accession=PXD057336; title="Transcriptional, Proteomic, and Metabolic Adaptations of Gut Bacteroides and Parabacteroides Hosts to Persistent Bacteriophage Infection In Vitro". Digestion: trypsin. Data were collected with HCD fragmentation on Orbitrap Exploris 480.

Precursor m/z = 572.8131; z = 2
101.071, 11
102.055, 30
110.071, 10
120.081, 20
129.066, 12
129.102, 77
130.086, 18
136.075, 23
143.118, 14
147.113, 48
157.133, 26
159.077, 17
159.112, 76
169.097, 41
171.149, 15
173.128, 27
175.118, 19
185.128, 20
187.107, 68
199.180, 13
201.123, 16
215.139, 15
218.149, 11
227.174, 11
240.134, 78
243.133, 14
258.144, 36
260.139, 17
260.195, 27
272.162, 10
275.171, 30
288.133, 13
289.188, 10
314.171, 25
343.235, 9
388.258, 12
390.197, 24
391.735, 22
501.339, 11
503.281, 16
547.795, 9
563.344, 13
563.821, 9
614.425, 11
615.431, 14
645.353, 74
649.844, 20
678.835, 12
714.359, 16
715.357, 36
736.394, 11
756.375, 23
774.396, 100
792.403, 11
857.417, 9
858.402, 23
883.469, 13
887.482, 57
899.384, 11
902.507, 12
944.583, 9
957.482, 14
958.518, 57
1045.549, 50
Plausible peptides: {"VSALEAAIN[+0.9840]GAK": "99%"}
Modified residues: deamidation on N9; Formula: C49H85N13O18; Calculated monoisotopic mass: 1143.6136 Da; Error: -1.7 ppm; Bond coverage: 10 of 11; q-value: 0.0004; Observed mass: 1143.612 Da; Order taken from the database: none
Peak identities: 147.11 (y1); 218.15 (y2); 275.17 (y3); 390.20 (y4); 503.28 (y5); 645.35 (y7); 774.40 (y8); 887.48 (y9); 958.52 (y10); 1045.55 (y11); 187.11 (b2); 258.14 (b3); 129.10 (y1-18); 130.09 (y1-17); 201.12 (y2-17); 169.10 (b2-18); 240.13 (b3-18); 159.11 (a2); 101.07 (int(GA-28)); 129.07 (int(GA)); 157.13 (int(AL-28)); 159.08 (int(SA)); 185.13 (int(AL)); 215.14 (int(LE-28)); 243.13 (int(LE)); 314.17 (int(ALE)); 102.06 (immonium E)